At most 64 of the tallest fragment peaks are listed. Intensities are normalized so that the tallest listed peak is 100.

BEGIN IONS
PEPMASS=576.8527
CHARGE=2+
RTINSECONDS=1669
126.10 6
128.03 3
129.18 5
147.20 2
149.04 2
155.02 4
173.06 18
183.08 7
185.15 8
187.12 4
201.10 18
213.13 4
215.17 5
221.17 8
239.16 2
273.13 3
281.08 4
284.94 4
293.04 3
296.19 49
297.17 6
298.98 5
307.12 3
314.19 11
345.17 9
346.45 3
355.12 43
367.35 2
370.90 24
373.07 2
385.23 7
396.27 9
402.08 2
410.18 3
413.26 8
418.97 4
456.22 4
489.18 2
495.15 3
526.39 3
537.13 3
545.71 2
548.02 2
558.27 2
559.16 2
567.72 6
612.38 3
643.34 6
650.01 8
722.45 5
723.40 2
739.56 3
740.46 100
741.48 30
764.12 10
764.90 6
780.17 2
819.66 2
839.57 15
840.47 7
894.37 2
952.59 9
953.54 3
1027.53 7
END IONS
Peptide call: VTIVPGIQPTK (99%)
Modified residues: none; Molecular formula: C53H93N13O15; Precursor error: -0.5 ppm; Matched intensity: 63%; Bonds covered: 6 of 10; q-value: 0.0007; Protein match: Cellulosome anchoring protein cohesin region (Ccel_0728, B8I7V0); Neutral mass: 1151.691 Da
Interpreted peaks: {"y1-H2O": 129.18, "y1": 147.20, "a2": 173.06, "b2-H2O": 183.08, "b2": 201.10, "b3-H2O": 296.19, "b3": 314.19, "y3": 345.17, "y7++": 370.90, "a4": 385.23, "b4-NH3": 396.27, "b4": 413.26, "y4-NH3": 456.22, "y6": 643.34, "y7-H2O": 722.45, "y7": 740.46, "y7 isotope": 741.48, "y8": 839.57, "y8 isotope": 840.47, "y9": 952.59, "y9 isotope": 953.54}

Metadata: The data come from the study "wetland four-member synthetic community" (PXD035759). The sample: organism: Ruminiclostridium cellulolyticum + Desulfovibrio vulgaris + Methanospirillum hungatei + Methanosaeta concilii; strain: H10 + Hildenborough + JF-1 + GP6; material: cells (quad-culture cell pellet); medium: modified VM medium with 10 g/L cellulose. Enzyme: trypsin. Instrument used: LTQ Orbitrap Elite. Fragmentation used: HCD. Fragments were measured at unit resolution, so match them within 0.5 m/z.